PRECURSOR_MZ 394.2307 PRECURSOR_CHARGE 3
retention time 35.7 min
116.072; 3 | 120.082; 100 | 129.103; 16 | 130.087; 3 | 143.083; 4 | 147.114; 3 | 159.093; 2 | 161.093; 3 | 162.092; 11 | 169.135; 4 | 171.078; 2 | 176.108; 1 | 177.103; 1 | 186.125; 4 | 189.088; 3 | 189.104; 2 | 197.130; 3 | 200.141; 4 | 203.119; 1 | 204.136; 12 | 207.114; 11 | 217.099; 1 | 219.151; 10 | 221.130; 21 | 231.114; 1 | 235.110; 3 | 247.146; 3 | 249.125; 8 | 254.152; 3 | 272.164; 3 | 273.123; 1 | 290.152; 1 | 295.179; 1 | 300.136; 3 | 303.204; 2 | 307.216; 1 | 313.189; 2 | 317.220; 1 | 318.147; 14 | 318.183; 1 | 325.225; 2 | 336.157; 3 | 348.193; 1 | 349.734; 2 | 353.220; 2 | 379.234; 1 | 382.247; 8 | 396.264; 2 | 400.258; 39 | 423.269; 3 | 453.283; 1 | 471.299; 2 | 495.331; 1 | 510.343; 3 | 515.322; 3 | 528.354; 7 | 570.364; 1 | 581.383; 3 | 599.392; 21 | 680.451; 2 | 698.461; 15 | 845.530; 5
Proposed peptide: FSTFVAKPVGK
Probability correct: 99%
Chemical formula: C57H89N13O14
Monoisotopic mass: 1179.6652 Da
Precursor mass error: +4.3 ppm
Organism: Homo sapiens
Measured neutral mass: 1179.670 Da
Marked peaks:
ion	m/z
y(1)	147.114
y(2)	204.136
y(3)	303.204
y(4)	400.258
y(5)	528.354
y(6)	599.392
y(7)	698.461
y(7)++	349.734
y(8)	845.530
y(8)++	423.269
b(2)	235.110
b(3)	336.157
y(1)-H2O	129.103
y(1)-NH3	130.087
y(2)-H2O	186.125
y(4)-H2O	382.247
b(2)-H2O	217.099
b(3)-H2O	318.147
a(2)	207.114
ST-CO internal	161.093
PV-CO internal	169.135
ST-H2O internal	171.078
ST internal	189.088
PV internal	197.130
AK internal	200.141
FV-CO internal	219.151
TF-CO internal	221.130
TF-H2O internal	231.114
FV internal	247.146
TF internal	249.125
PVG internal	254.152
FVA internal	318.183
KPV internal	325.225
TFV internal	348.193
VAKP internal	396.264
immonium F	120.082

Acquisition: The sample was obtained from Homo sapiens. Fragmentation | HCD.